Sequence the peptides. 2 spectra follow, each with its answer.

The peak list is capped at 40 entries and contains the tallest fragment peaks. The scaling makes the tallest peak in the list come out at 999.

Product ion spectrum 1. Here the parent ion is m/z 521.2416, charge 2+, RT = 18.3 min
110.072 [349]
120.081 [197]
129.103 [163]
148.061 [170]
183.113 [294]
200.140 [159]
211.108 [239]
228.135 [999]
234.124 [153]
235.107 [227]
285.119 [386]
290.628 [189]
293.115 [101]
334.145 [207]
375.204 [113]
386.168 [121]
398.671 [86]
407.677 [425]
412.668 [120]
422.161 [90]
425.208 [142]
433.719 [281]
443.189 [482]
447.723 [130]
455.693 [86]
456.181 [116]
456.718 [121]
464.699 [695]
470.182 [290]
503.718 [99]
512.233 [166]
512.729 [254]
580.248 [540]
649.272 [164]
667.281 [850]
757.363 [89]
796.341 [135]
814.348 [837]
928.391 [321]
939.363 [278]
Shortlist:
#1 LNFSHGTHE - 0.99
Monoisotopic mass: 1040.4676 Da
Error: +1.0 ppm
Explained intensity: 78%
Matched peaks: imm. H (110.072); imm. F (120.081); y1 (148.061); a2 (200.140); b2-NH3 (211.108); b2 (228.135); internal-FS (235.107); y2 (285.119); y5(2+) (290.628); y6(2+) (334.145); b3 (375.204); y3 (386.168); y7-H2O(2+) (398.671); y7(2+) (407.677); y4 (443.189); y8-H2O(2+) (455.693); y8(2+) (464.699); prec-H2O(2+) (512.233); prec-NH3(2+) (512.729); y5 (580.248); y6-H2O (649.272); y6 (667.281); b7 (757.363); y7-H2O (796.341); y7 (814.348); y8 (928.391)

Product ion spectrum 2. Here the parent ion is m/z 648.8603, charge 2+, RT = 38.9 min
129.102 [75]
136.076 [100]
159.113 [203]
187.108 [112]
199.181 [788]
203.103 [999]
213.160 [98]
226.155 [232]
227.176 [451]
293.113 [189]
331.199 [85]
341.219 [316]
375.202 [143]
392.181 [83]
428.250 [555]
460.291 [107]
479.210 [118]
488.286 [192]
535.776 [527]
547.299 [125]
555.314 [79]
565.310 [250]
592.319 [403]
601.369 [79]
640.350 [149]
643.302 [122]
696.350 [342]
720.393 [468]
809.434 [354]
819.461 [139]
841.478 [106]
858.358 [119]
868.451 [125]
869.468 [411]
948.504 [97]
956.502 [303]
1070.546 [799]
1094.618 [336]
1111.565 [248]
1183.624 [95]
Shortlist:
#1 ILNFLMHPKPS - 0.99
Monoisotopic mass: 1295.7060 Da
Error: +0.0 ppm
Explained intensity: 78%
Matched peaks: a2 (199.181); y2 (203.103); internal-PK (226.155); b2 (227.176); y3 (331.199); b3 (341.219); internal-LNF (375.202); y4 (428.250); a4 (460.291); b4 (488.286); y9(2+) (535.776); y5-H2O (547.299); y5 (565.310); y10(2+) (592.319); b5 (601.369); prec-NH3(2+) (640.350); y6 (696.350); y7 (809.434); a7 (841.478); b7 (869.468); b8-H2O (948.504); y8 (956.502); y9 (1070.546); b9 (1094.618); y10 (1183.624)

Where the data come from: Recorded for this sample: run type: standard. Which fragmentation method? HCD. These are synthetic peptides, not a digest.